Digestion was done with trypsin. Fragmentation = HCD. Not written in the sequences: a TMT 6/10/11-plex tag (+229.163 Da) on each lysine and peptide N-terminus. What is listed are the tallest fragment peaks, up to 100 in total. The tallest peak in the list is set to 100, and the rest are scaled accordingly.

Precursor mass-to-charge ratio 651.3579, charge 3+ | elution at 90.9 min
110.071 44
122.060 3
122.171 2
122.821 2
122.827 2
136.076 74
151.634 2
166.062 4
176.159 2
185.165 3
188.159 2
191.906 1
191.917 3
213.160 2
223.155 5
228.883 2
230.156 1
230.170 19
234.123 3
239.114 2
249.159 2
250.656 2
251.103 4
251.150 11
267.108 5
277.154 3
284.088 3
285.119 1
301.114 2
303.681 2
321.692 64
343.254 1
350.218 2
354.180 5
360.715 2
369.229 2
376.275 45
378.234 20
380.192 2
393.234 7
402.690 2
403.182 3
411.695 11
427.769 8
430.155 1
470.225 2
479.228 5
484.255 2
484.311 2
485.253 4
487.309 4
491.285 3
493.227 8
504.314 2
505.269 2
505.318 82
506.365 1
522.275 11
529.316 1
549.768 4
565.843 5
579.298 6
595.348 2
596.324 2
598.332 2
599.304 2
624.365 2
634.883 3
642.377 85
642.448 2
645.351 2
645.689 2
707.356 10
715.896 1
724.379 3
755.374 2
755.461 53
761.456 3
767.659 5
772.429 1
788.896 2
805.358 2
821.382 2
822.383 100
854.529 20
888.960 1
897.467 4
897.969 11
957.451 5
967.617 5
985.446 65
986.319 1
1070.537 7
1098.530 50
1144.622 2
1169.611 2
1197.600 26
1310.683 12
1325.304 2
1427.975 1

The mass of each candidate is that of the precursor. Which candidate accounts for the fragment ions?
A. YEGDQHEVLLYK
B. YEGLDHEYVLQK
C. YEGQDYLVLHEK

C

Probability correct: 0.99
Peak identities:
376.28: y1
505.32: y2
642.38: y3
321.69: y3 2+
755.46: y4
378.23: y4 2+
854.53: y5
427.77: y5 2+
967.62: y6
484.31: y6 2+
565.84: y7 2+
715.90: y10 2+
393.23: b1
522.28: b2
579.30: b3
707.36: b4
822.38: b5
985.45: b6
1098.53: b7
1197.60: b8
1310.68: b9
724.38: b10 2+
788.90: b11 2+
487.31: y2-H2O
624.37: y3-H2O
369.23: y4-H2O 2+
805.36: b5-NH3
957.45: a6
1070.54: a7
1169.61: a8
645.35: prec-H2O 3+
185.17: int. LV-CO
213.16: int. LV
223.16: int. LH-CO
239.11: int. HE-CO
249.16: int. YL-CO
251.15: int. LH
267.11: int. HE
277.15: int. YL
301.11: int. GQD
350.22: int. VLH
380.19: int. LHE
430.16: int. EGQD
110.07: Imm-H
136.08: Imm-Y
230.17: whole tag
645.69: prec-H2O 3+ isotope